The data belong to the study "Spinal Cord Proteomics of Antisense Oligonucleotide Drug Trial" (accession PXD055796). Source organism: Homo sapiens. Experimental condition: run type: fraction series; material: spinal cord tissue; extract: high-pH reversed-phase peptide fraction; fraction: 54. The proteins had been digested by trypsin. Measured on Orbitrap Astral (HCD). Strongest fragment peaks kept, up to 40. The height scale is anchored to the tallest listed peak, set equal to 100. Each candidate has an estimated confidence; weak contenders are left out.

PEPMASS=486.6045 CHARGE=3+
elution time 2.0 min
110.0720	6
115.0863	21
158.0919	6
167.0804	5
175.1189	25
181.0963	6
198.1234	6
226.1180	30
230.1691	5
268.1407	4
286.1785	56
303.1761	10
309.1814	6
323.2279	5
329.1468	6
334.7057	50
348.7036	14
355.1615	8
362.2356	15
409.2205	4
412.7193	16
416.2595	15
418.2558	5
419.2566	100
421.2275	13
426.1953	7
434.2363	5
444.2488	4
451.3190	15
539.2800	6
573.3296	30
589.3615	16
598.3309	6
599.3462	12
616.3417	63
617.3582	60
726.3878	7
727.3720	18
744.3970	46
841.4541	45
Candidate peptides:
1. (+304.21)-GGPTPQEAIQR (confidence 99%)
PTMs: a TMTpro tag on the N-terminus; Formula: C56[13C]7H105N17[15N]2O20; Monoisotopic mass: 1456.7959 Da; Precursor mass error: -2.9 ppm; Intensity explained: 69%; Bonds covered: 8 of 10; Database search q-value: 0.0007; Protein: Charged multivesicular body protein 4b (CHMP4B, Q9H444); Protein positions: 18-28; Measured neutral mass: 1456.792 Da; Residues whose order the peaks leave open: P3-T4, E7-A8
Ion assignments: b_2+ at 419.2566; y_5+ at 616.3417; b_4+ at 617.3582; y_6+ at 744.3970; y_7+ at 841.4541; int PQ at 226.1180; y_1+ at 175.1189; y_6-NH3+ at 727.3720; a_4+ at 589.3615; y_7-NH3++ at 412.7193; b_1+ at 362.2356; y_3+ at 416.2595; y_7++ at 421.2275; b_4-H2O+ at 599.3462; y_2+ at 303.1761; int PQE at 355.1615; int PQEA at 426.1953; y_6-H2O+ at 726.3878; int QEA at 329.1468; int PQ-CO at 198.1234; int PQEAI at 539.2800; y_5-H2O+ at 598.3309; y_1-NH3+ at 158.0919